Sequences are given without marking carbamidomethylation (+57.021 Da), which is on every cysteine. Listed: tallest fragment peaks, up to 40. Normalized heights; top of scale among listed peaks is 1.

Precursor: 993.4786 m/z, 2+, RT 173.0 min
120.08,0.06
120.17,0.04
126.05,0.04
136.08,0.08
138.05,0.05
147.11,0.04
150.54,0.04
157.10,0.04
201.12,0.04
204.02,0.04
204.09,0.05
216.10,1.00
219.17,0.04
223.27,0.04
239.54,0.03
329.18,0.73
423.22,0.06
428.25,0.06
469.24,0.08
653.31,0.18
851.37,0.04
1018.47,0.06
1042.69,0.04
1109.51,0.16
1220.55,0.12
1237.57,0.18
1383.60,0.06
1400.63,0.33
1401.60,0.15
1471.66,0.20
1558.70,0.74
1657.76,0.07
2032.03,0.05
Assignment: TNLVSAYQNNDITEFEK
Reliability: high
Modified residues: none | Calculated mass: 1984.9378 Da | Error: +2.4 ppm | Intensity explained: 82% | Backbone bonds with an ion: 11 of 16 | Organism: Homo sapiens | Neutral mass: 1984.943 Da | Order not shown by the fragments: T1-N2, N9-D11, T13-E14, F15-E16
Peak annotations:
120.08,0.06 [immonium F]
120.17,0.04 [unassigned]
126.05,0.04 [unassigned]
136.08,0.08 [immonium Y]
138.05,0.05 [unassigned]
147.11,0.04 [y1]
150.54,0.04 [unassigned]
157.10,0.04 [unassigned]
201.12,0.04 [unassigned]
204.02,0.04 [unassigned]
204.09,0.05 [unassigned]
216.10,1.00 [b2]
219.17,0.04 [unassigned]
223.27,0.04 [unassigned]
239.54,0.03 [unassigned]
329.18,0.73 [b3]
423.22,0.06 [y3]
428.25,0.06 [b4]
469.24,0.08 [unassigned]
653.31,0.18 [y5]
851.37,0.04 [unassigned]
1018.47,0.06 [unassigned]
1042.69,0.04 [unassigned]
1109.51,0.16 [y9]
1220.55,0.12 [b11]
1237.57,0.18 [y10]
1383.60,0.06 [y11-NH3]
1400.63,0.33 [y11]
1401.60,0.15 [unassigned]
1471.66,0.20 [y12]
1558.70,0.74 [y13]
1657.76,0.07 [y14]
2032.03,0.05 [unassigned]

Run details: The sample originates from Homo sapiens. The technique used to fragment the peptides was HCD.